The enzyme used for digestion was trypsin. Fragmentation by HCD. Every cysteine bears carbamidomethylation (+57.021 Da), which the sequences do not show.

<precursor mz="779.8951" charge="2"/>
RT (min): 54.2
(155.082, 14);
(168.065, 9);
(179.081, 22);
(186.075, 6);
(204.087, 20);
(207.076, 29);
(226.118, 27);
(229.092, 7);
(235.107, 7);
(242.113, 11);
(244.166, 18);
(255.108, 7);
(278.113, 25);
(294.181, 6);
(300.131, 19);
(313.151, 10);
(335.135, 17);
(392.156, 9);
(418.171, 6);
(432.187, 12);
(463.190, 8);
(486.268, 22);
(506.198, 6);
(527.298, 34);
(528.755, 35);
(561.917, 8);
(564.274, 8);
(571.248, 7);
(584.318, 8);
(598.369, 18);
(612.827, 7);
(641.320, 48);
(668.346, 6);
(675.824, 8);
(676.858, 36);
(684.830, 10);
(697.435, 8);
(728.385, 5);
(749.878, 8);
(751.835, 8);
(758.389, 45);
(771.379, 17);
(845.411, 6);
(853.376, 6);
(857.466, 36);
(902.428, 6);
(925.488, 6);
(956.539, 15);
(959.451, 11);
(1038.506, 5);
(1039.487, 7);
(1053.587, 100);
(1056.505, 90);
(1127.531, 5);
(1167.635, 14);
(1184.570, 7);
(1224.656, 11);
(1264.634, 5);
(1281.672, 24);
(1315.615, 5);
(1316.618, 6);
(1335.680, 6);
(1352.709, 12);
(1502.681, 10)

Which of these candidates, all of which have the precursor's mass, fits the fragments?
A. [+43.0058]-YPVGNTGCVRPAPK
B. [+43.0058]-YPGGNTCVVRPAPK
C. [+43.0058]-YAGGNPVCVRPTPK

Answer: C
The b and y ion matches total 5 for A, 6 for B and 20 for C.

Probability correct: 0.99
Annotated peaks: y2 +PK (244.166), y5 +RPT (598.369), y6 +V (697.435), y7 +C (857.466), y8 +V (956.539), y9 +P (1053.587), y9(2+) (527.298), y10 +N (1167.635), y10(2+) (584.318), y11 +G (1224.656), y11(2+) (612.827), y12 +G (1281.672), y13 +A (1352.709), y13(2+) (676.858), b1 +[+43.0058]-Y (207.076), b2 +A (278.113), b3 +G (335.135), b4 +G (392.156), b5 +N (506.198), b12 (1315.615), y13-NH3 (1335.680), y13-NH3(2+) (668.346), a1 (179.081), precursor-NH3(2+) (771.379), internal GGN (229.092), internal AGGN (300.131), b12 M+1 (1316.618)